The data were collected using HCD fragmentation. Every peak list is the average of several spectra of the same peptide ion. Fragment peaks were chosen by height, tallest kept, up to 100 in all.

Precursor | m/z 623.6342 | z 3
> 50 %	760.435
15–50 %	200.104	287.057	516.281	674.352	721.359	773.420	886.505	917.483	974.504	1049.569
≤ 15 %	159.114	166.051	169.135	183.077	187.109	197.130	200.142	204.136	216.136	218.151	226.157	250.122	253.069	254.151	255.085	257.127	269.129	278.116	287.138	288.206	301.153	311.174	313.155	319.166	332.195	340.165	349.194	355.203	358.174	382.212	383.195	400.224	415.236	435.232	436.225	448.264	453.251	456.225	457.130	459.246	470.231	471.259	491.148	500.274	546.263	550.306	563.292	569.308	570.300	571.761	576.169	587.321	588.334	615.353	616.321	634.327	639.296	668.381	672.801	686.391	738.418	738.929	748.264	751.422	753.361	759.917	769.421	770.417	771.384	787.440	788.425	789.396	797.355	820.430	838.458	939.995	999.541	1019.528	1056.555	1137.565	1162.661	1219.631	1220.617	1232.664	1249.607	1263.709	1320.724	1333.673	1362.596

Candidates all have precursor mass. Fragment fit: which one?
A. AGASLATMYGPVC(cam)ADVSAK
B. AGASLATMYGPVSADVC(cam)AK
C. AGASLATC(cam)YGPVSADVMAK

Option C: AGASLATC(cam)YGPVSADVMAK. Matched b and y ions per candidate: 5 for A, 5 for B and 15 for C.

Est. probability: 99%
Peak annotations: [(218.151, "y2"), (349.194, "y3"), (448.264, "y4"), (563.292, "y5"), (634.327, "y6"), (721.359, "y7"), (820.430, "y8"), (917.483, "y9"), (459.246, "y9(2+)"), (974.504, "y10"), (1137.565, "y11"), (200.104, "b3"), (287.138, "b4"), (400.224, "b5"), (471.259, "b6"), (200.142, "y2-H2O"), (546.263, "y5-NH3"), (616.321, "y6-H2O"), (269.129, "b4-H2O"), (382.212, "b5-H2O"), (453.251, "b6-H2O"), (254.151, "internal GPV"), (355.203, "internal PVSA"), (470.231, "internal PVSAD")]